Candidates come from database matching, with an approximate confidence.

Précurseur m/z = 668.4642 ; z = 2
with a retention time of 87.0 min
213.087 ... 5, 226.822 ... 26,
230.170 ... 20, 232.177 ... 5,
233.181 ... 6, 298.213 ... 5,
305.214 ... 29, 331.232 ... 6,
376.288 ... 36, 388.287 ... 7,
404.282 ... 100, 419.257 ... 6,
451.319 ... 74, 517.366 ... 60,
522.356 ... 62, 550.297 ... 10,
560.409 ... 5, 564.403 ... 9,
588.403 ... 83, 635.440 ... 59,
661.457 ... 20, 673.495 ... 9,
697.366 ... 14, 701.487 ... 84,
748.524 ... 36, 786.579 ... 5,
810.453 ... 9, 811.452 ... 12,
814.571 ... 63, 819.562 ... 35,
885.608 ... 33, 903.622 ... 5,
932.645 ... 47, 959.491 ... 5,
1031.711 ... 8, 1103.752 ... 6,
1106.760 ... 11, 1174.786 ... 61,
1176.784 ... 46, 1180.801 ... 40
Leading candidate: [TMTpro]-VLALLAK[TMTpro]
Conf.: 99%
Mods: a TMTpro tag on the N-terminus and a TMTpro tag on K7 | Precursor mass error: -0.6 ppm | Explained intensity: 71% | Bonds covered: 6 of 6 | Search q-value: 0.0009 | Precursor neutral mass: 1334.914 Da | Order not fixed by the main ion series: none
Fragment annotation: 404.282 is b1, 701.487 is b4, 588.403 is b3, 451.319 is y1, 814.571 is b5, 522.356 is y2, 517.366 is b2, 635.440 is y3, 932.645 is y6, 748.524 is y4, 376.288 is a1, 819.562 is y5, 885.608 is b6, 305.214 is tag ion, 673.495 is a4, 560.409 is a3, 298.213 is internal LAL, 786.579 is a5

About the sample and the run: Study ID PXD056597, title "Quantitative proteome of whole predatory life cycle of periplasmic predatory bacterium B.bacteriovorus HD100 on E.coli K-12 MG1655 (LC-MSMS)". Origin (species): Bdellovibrio bacteriovorus HD100. Conditions of this sample: strain: HD100 and K-12 MG1655; material: cell pellet; genotype: wild type; medium: Ca/HEPES buffer. Proteolytic enzyme: trypsin. Instrument | Orbitrap Fusion Lumos.